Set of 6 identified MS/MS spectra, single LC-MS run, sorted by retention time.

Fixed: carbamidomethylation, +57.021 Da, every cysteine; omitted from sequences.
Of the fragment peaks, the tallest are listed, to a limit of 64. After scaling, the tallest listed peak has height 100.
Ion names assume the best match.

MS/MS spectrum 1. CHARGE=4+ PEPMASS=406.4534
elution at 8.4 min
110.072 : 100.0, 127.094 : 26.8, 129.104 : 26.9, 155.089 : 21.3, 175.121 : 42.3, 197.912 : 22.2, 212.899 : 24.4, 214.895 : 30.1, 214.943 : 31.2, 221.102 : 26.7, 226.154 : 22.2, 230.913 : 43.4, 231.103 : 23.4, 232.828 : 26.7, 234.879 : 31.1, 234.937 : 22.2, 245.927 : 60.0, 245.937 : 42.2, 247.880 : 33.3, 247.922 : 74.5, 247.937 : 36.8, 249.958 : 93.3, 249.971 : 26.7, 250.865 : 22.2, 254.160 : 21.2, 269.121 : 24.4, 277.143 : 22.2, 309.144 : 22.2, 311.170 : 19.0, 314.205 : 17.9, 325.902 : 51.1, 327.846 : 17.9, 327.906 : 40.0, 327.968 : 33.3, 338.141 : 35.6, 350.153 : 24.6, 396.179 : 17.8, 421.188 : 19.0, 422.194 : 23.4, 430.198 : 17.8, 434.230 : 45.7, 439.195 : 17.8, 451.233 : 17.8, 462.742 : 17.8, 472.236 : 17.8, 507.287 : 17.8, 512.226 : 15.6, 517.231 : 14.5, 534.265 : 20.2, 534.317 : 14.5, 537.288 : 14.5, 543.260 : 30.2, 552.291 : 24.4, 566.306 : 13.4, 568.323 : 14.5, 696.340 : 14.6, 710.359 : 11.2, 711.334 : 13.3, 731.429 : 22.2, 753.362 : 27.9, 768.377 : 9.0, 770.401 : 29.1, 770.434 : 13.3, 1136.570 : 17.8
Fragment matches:
- y1, 175.12
- y7, 770.40
- y8 2+, 434.23
- y9 2+, 462.74
- b3, 338.14
- b4, 439.20
- b6 2+, 350.15
- y4-NH3, 552.29
- y6-NH3, 696.34
- y7-NH3, 753.36
- b4-H2O, 421.19
- b5-H2O, 534.27
- H immonium, 110.07
ID: AEHTLM[Oxidation]GPGGSTHRR (confidence 90%)

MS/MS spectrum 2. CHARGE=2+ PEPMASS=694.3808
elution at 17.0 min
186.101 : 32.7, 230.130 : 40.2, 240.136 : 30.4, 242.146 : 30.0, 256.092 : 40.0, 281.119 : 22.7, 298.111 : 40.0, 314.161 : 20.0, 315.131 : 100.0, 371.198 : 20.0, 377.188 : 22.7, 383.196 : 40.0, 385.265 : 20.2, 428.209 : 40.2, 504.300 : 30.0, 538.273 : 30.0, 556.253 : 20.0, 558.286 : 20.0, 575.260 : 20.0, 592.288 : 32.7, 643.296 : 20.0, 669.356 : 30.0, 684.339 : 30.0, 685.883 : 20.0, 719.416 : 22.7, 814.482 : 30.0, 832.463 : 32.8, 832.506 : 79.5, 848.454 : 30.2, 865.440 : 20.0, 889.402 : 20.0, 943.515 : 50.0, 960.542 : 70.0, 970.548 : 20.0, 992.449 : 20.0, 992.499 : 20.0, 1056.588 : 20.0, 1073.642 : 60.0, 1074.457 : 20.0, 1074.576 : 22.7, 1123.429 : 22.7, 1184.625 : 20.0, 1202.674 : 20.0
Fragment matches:
- y6, 719.42
- y8, 960.54
- y9, 1073.64
- y10, 1202.67
- b3, 315.13
- b4, 428.21
- b6, 669.36
- y7-H2O, 814.48
- y8-NH3, 943.52
- y9-NH3, 1056.59
ID: NAELQISQTQKK (confidence 90%)

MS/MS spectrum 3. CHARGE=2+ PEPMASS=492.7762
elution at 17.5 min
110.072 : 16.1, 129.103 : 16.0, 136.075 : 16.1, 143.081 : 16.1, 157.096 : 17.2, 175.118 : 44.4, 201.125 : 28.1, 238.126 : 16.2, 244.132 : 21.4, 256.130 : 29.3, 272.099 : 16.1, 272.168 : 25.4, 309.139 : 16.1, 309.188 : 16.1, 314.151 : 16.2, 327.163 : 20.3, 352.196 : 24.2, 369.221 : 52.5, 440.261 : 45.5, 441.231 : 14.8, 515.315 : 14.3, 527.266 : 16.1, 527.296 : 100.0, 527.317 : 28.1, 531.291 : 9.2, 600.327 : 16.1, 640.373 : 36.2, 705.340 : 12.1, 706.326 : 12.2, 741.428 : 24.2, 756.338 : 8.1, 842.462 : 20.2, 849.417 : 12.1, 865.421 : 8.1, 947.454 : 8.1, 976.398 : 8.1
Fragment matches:
- y1, 175.12
- y2, 272.17
- y3, 369.22
- y4, 440.26
- y5, 527.30
- y6, 640.37
- y7, 741.43
- y8, 842.46
- b2, 143.08
- b3, 244.13
- y3-NH3, 352.20
- b4-H2O, 327.16
ID: AATTLSAPPR (confidence 99%)

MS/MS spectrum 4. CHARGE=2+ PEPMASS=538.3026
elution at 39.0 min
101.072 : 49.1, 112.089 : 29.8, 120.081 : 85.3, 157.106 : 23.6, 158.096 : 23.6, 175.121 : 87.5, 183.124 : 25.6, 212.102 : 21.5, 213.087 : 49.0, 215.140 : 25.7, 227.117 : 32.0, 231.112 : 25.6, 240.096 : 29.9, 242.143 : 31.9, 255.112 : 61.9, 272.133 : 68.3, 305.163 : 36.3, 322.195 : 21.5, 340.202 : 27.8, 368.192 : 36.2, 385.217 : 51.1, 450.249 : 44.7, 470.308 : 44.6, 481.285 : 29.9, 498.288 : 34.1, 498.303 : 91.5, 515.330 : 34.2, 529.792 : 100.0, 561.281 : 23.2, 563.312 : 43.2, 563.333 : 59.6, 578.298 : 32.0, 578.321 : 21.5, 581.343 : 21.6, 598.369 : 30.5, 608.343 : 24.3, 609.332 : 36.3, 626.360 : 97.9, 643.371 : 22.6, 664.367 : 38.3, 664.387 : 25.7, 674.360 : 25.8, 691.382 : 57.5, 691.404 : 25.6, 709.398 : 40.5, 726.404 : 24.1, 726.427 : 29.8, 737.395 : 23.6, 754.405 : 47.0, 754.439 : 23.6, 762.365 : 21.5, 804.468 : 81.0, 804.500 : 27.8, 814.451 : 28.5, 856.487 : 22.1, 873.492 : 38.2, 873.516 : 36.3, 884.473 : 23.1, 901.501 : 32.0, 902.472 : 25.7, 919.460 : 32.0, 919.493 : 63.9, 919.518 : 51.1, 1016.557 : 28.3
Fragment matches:
- y1, 175.12
- y3, 450.25
- y4, 578.30
- y5, 691.38
- y6, 804.47
- y7, 919.49
- b2, 272.13
- b3, 385.22
- b4, 498.30
- b5, 626.36
- b6, 754.41
- b7, 901.50
- y1-H2O, 157.11
- y2-NH3, 305.16
- y4-NH3, 561.28
- y5-NH3, 674.36
- y7-NH3, 902.47
- b2-NH3, 255.11
- b3-NH3, 368.19
- b4-NH3, 481.29
- b5-H2O, 608.34
- b5-NH3, 609.33
- b6-NH3, 737.40
- b7-NH3, 884.47
- a4, 470.31
- a6, 726.43
- a7, 873.49
- precursor-NH3 2+, 529.79
- F immonium, 120.08
ID: RDLLQQFR (confidence 99%)

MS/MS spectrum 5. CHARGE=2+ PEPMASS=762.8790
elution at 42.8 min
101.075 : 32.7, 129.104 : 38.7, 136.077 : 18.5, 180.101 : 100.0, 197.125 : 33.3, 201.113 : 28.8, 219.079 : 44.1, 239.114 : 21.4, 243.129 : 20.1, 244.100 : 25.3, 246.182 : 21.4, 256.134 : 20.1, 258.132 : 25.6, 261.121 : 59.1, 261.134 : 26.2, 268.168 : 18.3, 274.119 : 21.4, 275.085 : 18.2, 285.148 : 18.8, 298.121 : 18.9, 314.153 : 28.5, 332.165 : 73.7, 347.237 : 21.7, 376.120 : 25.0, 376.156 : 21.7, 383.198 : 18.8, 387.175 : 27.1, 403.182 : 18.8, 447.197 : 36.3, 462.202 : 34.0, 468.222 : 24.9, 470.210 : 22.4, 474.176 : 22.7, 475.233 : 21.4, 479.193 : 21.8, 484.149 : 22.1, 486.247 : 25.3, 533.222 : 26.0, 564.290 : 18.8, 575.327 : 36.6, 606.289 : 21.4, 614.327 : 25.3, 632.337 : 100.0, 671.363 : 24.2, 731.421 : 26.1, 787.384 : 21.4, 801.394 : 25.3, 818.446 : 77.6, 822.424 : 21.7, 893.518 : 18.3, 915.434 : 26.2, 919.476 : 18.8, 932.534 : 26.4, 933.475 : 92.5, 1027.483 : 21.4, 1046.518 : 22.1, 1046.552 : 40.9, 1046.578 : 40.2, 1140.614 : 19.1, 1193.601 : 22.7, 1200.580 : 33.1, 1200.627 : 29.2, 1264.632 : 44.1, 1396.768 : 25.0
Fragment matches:
- y2, 246.18
- y5, 575.33
- y6, 632.34
- y7, 731.42
- y8, 818.45
- y9, 933.48
- y10, 1046.55
- y11, 1193.60
- y12, 1264.63
- b3, 332.17
- b4, 479.19
- y1-H2O, 129.10
- y6-H2O, 614.33
- y12-CH4SO, 1200.63
- b3-CH4SO, 268.17
- b3-H2O, 314.15
- int M[Oxidation]ID, 376.16
ID: LM[Oxidation]AM[Oxidation]IDSVGPMTVK (confidence 99%)

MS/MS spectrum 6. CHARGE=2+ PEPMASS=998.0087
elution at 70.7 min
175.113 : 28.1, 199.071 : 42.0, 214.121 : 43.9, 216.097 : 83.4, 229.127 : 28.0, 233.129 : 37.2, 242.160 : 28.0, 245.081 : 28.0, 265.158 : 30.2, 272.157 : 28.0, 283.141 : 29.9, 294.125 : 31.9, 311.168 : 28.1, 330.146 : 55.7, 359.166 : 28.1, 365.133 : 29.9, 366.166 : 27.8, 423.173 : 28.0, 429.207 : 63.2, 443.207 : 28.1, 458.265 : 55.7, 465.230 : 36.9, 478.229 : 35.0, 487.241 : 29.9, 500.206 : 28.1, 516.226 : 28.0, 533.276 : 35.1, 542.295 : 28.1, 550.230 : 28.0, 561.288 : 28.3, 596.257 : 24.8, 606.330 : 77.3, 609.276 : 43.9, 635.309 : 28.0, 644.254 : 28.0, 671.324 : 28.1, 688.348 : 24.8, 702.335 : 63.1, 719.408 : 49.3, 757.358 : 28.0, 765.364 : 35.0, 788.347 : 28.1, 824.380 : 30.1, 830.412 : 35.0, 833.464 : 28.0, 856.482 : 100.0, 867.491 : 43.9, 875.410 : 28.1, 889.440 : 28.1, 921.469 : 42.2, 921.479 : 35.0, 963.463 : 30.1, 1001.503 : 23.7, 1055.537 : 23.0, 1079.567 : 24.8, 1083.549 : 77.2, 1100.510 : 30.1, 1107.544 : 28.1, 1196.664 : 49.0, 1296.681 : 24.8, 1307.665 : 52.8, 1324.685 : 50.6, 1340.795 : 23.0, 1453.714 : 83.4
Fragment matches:
- y5, 606.33
- y6, 719.41
- y7, 833.46
- y9, 1083.55
- y11, 1324.69
- y12, 1453.71
- b2, 216.10
- b3, 330.15
- b4, 429.21
- b5, 542.30
- b6, 671.32
- y4-NH3, 458.27
- y9-H2O 2+, 533.28
- y11-NH3, 1307.67
- b2-NH3, 199.07
- int LSYN, 478.23
ID: NTNVLEQLSYNIMQLSK (confidence 98%)

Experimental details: Organism(s): Mus musculus. Sample details: material: testis; genotype: pAcr-EGFP transgenic; extract: anti-GFP immunoprecipitation. For digestion, trypsin was used. Instrument: TripleTOF 5600.